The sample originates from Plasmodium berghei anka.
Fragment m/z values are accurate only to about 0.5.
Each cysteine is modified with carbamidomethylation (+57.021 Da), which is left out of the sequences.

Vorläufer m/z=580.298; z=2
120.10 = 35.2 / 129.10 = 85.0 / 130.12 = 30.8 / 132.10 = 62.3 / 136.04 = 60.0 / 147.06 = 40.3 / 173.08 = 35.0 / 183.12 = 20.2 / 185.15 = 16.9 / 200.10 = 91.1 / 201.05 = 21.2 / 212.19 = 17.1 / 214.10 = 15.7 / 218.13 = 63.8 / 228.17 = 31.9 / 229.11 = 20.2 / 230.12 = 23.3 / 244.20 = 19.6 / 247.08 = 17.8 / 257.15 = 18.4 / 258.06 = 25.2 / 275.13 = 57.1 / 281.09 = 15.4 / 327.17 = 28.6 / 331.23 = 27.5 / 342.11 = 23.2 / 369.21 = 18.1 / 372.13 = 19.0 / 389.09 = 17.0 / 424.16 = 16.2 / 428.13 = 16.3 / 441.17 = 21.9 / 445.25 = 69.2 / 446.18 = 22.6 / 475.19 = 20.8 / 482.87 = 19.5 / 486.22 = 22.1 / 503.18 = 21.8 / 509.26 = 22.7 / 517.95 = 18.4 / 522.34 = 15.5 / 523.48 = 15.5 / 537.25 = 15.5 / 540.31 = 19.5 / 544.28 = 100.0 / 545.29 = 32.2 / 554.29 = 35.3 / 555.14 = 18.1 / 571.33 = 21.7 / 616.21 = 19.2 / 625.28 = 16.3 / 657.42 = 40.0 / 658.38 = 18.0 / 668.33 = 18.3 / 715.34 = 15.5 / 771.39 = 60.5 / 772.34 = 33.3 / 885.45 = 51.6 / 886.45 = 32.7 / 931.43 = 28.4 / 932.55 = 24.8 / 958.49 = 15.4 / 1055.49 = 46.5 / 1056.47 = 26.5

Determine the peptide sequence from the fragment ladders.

For the precursor at m/z 580.298 in charge state 2+, the neutral mass is 1158.581 Da.

y series, C-terminal residue first, counted from water plus a proton (19.018):
y1 147.06: +128.04 = K/Q
y2 218.13: +71.07 = A
y3 331.23: +113.10 = L/I
y4 445.25: +114.02 = N
y5 544.28: +99.03 = V
y6 657.42: +113.14 = L/I
y7 771.39: +113.97 = N
y8 885.45: +114.06 = N
End of the y ladder to MH+: 274.14 = possibly C(+57.02) + N, or H + H (order not shown)

From the N-terminus, the b series, with one proton (1.007) as its origin:
b2 275.13: +274.12 = possibly C(+57.02) + N, or H + H (order not shown)
b3 389.09: +113.96 = N
b4 503.18: +114.09 = N
b5 616.21: +113.03 = L/I
b6 715.34: +99.13 = V

Result: [274.12 Da]NNLVNLA(K/Q), incomplete where a mass is shown. Mass does not tell L from I, so L stands for either.

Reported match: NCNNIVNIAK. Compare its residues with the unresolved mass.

- NC(cam): calculated 274.074, observed 274.12
Whole peptide: calculated 1158.582 Da, measured 1158.581.

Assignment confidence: almost certain, 99%
Peak assignments: {"129.10": "y_1-H2O", "147.06": "y_1", "200.10": "y_2-H2O", "218.13": "y_2", "247.08": "a_2", "258.06": "b_2-NH3", "275.13": "b_2", "331.23": "y_3", "372.13": "b_3-NH3", "389.09": "b_3", "445.25": "y_4", "446.18": "y_4 iso1", "475.19": "a_4", "503.18": "b_4", "523.48": "y_9^2", "544.28": "y_5", "545.29": "y_5 iso1", "571.33": "precursor-H2O^2", "616.21": "b_5", "657.42": "y_6", "658.38": "y_6 iso1", "715.34": "b_6", "771.39": "y_7", "772.34": "y_7 iso1", "885.45": "y_8", "886.45": "y_8 iso1"}